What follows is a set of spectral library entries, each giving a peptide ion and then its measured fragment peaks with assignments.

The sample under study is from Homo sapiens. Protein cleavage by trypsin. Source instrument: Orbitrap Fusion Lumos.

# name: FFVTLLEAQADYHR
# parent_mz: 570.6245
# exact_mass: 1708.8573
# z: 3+
M/Z;Abundance;assignment
141.102;12;
157.096;17;
173.128;15;
175.120;32;y1
178.189;24;
183.112;24;
185.164;13;
187.143;38;
197.130;13;
207.112;21;
212.102;13;
215.137;33;
226.119;22;
226.154;17;
227.175;21;
234.123;47;
235.143;14;
243.134;39;
244.165;56;
261.160;12;
267.149;100;a2
271.129;25;
271.678;13;
295.144;39;b2
296.196;25;
304.164;13;
337.570;12;
344.183;21;
359.160;18;
369.178;28;
387.190;15;
398.206;18;
434.225;16;
440.215;35;
458.225;16;
460.738;13;
474.267;25;
475.242;24;y3
527.833;13;
535.280;30;
606.312;55;
659.330;22;
661.304;42;y5
753.377;29;
772.403;16;
789.359;42;y6
840.408;77;
860.402;60;y7
861.394;17;
938.422;70;
939.453;37;
989.446;74;y8
1102.524;28;y9
1216.625;16;
$$$$
Chance of being right: 0.99

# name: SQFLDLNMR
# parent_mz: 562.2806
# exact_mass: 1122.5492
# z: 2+
M/Z;Abundance;assignment
105.065;15;
110.071;11;
120.080;10;immonium F
129.102;13;
132.080;4;
136.075;3;
144.080;3;
147.112;3;
155.081;2;
166.060;7;
171.076;4;
175.118;8;y1
181.060;10;
183.149;15;
185.164;4;
187.086;3;
187.144;3;
188.103;3;a2
189.086;3;
197.128;9;
199.070;7;b2-NH3
199.180;3;
201.123;40;
211.143;8;
215.138;3;
216.097;31;b2
217.081;12;
217.134;2;
223.154;7;
229.118;20;
233.164;3;
234.123;11;
239.113;6;
244.107;6;
251.150;49;
290.161;3;
294.145;2;
298.175;7;
304.162;3;
312.155;14;
330.166;7;
334.186;4;
335.177;4;
342.202;5;internal-LDL
352.197;16;
363.165;6;b3
409.217;2;
417.226;3;
420.201;4;y3
425.244;3;
435.234;14;
443.247;2;
445.194;5;
448.254;3;
453.245;11;
456.749;4;
462.230;2;
463.232;2;
520.323;4;
521.315;2;
526.287;4;
530.308;6;
533.285;18;y4
538.335;9;
544.298;7;
546.290;3;
548.319;25;
558.282;2;
566.329;37;
623.316;3;
636.319;3;
645.336;6;
648.312;24;y5
651.416;3;
661.402;10;
663.344;7;
671.329;3;
679.413;19;
681.355;15;
693.356;5;
700.335;3;
751.348;4;
758.419;6;
761.396;26;y6
765.362;5;
776.429;23;
794.439;100;
801.384;9;
821.453;3;
862.385;4;
880.390;11;
889.519;2;
907.520;5;
908.466;58;y7
912.473;5;
914.472;4;
936.476;3;
1001.499;5;
1019.495;4;y8-NH3
1083.547;3;
$$$$
Chance of being right: 0.99

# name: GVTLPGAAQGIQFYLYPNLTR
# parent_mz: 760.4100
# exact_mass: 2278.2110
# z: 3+
M/Z;Abundance;assignment
157.097;11;b2
159.092;9;
169.133;52;
173.091;15;
175.119;31;y1
178.216;67;
183.149;14;
186.087;11;
187.144;10;
197.129;44;
199.180;10;
201.087;10;
203.121;11;
204.134;22;
207.112;8;
211.144;14;
212.104;13;
213.161;10;
221.129;13;
226.120;32;internal-PGA
228.133;12;
233.165;11;
240.103;9;
240.135;60;b3-H2O
257.554;13;
258.146;36;b3
263.139;10;
270.109;31;
274.123;12;
283.144;14;
310.213;13;
317.222;13;
340.189;15;
341.184;20;
353.218;18;b4-H2O
369.180;36;
448.263;18;
459.235;10;
464.248;19;
468.258;11;
482.263;40;
486.271;11;y4-NH3
535.274;13;
576.360;14;
595.326;18;
600.352;100;y5
664.316;35;
723.379;26;
751.438;16;
763.417;59;y6
777.402;24;
788.483;13;
829.431;27;
830.419;18;
835.449;15;b10-NH3
867.320;15;
870.449;23;
875.510;42;
876.502;68;y7
921.496;15;
955.016;16;y17²⁺
970.493;15;
1001.518;19;
1003.606;33;
1023.604;13;
1038.576;98;
1039.567;73;y8
1118.603;17;
1151.662;61;
1186.627;39;y9
1314.699;19;y10
$$$$
Chance of being right: 0.99

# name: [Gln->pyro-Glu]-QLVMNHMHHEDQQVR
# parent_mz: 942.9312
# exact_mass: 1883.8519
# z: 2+
M/Z;Abundance;assignment
163.484;3;
175.119;19;y1
237.043;4;
246.091;5;internal-MN
256.312;3;
269.107;4;internal-HM
274.185;4;y2
277.750;3;
324.192;11;b3
355.155;4;
379.231;3;
383.149;6;internal-MNH
402.247;5;y3
524.751;6;y8²⁺
530.304;64;y4
569.275;4;b5
584.773;4;
590.268;7;y9²⁺
645.335;17;y5
658.800;22;y10²⁺
661.311;11;
662.336;5;
678.336;22;a6
698.800;4;
706.334;49;b6
707.326;16;
715.818;13;y11²⁺
723.358;4;
772.813;5;
774.375;33;y6
781.339;11;y12²⁺
788.838;4;
792.346;6;
806.353;8;b13²⁺
809.383;7;a7
820.343;7;b7-NH3
830.877;6;y13²⁺
837.374;29;b7
837.630;4;
855.883;5;b14²⁺
894.411;4;y7-NH3
910.440;4;
911.433;77;y7
925.422;8;
930.420;4;
933.928;15;prec-H2O²⁺
934.421;77;prec-NH3²⁺
946.438;16;a8
956.403;4;
974.434;28;b8
986.295;4;
1031.471;4;y8-NH3
1048.491;100;y8
1083.479;6;
1111.485;11;b9
1179.528;48;y9
1240.529;8;b10
1316.592;16;y10
1317.577;8;
1355.559;26;b11
1430.640;10;y11
1611.667;6;b13
1710.759;7;b14
$$$$
Chance of being right: 0.99